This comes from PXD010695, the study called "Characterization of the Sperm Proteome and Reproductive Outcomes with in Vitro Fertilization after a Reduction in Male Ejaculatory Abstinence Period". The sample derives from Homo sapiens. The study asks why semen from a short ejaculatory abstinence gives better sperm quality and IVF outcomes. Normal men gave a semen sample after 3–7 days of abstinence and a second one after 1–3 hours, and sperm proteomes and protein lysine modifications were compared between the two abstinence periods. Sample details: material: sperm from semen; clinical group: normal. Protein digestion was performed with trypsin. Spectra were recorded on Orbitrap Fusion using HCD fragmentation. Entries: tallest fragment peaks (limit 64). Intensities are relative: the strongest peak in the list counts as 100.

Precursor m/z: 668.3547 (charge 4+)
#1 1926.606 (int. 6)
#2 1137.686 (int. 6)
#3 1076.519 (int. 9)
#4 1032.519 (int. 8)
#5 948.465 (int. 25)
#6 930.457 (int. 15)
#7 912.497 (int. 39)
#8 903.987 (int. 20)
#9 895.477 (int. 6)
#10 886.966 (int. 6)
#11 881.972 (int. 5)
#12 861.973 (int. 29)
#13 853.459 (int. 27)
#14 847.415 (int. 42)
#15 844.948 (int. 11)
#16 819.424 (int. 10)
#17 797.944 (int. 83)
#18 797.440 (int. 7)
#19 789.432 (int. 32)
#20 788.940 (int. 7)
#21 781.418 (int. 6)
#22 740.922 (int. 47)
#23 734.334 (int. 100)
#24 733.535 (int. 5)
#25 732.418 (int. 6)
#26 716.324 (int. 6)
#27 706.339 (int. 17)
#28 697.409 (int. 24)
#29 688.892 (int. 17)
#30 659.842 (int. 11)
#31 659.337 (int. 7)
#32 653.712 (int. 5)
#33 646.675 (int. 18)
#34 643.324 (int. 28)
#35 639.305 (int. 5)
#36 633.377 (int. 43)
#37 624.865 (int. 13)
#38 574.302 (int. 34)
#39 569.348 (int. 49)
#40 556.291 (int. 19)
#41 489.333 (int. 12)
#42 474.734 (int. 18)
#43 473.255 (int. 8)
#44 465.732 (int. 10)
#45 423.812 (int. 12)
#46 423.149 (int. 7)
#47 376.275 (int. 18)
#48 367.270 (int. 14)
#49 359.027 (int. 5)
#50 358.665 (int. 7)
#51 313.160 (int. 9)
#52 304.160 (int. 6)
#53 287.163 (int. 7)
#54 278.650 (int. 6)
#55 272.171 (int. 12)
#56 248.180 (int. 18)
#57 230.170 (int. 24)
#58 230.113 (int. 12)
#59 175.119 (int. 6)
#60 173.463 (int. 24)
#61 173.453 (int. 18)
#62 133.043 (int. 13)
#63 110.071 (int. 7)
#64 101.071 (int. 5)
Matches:
- [+229.1629]-GEGTC[+57.0215]ITQNSQQC[+57.0215]MLK[+229.1629]K[+229.1629], 0.99
Modifications: a TMT 6/10/11-plex tag on the N-terminus, carbamidomethylation on C5, carbamidomethylation on C13, a TMT 6/10/11-plex tag on K16 and a TMT 6/10/11-plex tag on K17
Elemental formula: C102[13C]12H195N28[15N]3O35S3
Intensity explained: 74%
Cleavages seen: 14 of 16
Protein match: Acrosomal protein SP-10 (ACRV1, P26436)
Location: 205-221
Protein's organism: Homo sapiens
Order not fixed by the main ion series: G1-G3
Interpreted peaks:
#1 1926.606 (int. 6) = ?
#2 1137.686 (int. 6) = y5
#3 1076.519 (int. 9) = b8
#4 1032.519 (int. 8) = ?
#5 948.465 (int. 25) = b7
#6 930.457 (int. 15) = b7-H2O
#7 912.497 (int. 39) = y11^2
#8 903.987 (int. 20) = y11-NH3^2
#9 895.477 (int. 6) = ?
#10 886.966 (int. 6) = ?
#11 881.972 (int. 5) = ?
#12 861.973 (int. 29) = y10^2
#13 853.459 (int. 27) = y10-NH3^2
#14 847.415 (int. 42) = b6
#15 844.948 (int. 11) = ?
#16 819.424 (int. 10) = a6
#17 797.944 (int. 83) = y9^2
#18 797.440 (int. 7) = ?
#19 789.432 (int. 32) = y9-NH3^2
#20 788.940 (int. 7) = y9-H2O^2
#21 781.418 (int. 6) = ?
#22 740.922 (int. 47) = y8^2
#23 734.334 (int. 100) = b5
#24 733.535 (int. 5) = y2
#25 732.418 (int. 6) = ?
#26 716.324 (int. 6) = b5-H2O
#27 706.339 (int. 17) = a5
#28 697.409 (int. 24) = y7^2
#29 688.892 (int. 17) = y7-NH3^2
#30 659.842 (int. 11) = ?
#31 659.337 (int. 7) = ?
#32 653.712 (int. 5) = ?
#33 646.675 (int. 18) = ?
#34 643.324 (int. 28) = ?
#35 639.305 (int. 5) = ?
#36 633.377 (int. 43) = y6^2
#37 624.865 (int. 13) = y6-NH3^2
#38 574.302 (int. 34) = b4
#39 569.348 (int. 49) = y5^2
#40 556.291 (int. 19) = b4-H2O
#41 489.333 (int. 12) = y4^2
#42 474.734 (int. 18) = ?
#43 473.255 (int. 8) = b3
#44 465.732 (int. 10) = ?
#45 423.812 (int. 12) = y3^2
#46 423.149 (int. 7) = ?
#47 376.275 (int. 18) = y1
#48 367.270 (int. 14) = y2^2
#49 359.027 (int. 5) = ?
#50 358.665 (int. 7) = ?
#51 313.160 (int. 9) = ?
#52 304.160 (int. 6) = ?
#53 287.163 (int. 7) = ?
#54 278.650 (int. 6) = ?
#55 272.171 (int. 12) = ?
#56 248.180 (int. 18) = ?
#57 230.170 (int. 24) = cleaved tag
#58 230.113 (int. 12) = int TQ
#59 175.119 (int. 6) = ?
#60 173.463 (int. 24) = ?
#61 173.453 (int. 18) = ?
#62 133.043 (int. 13) = immonium C(cam)
#63 110.071 (int. 7) = ?
#64 101.071 (int. 5) = immonium Q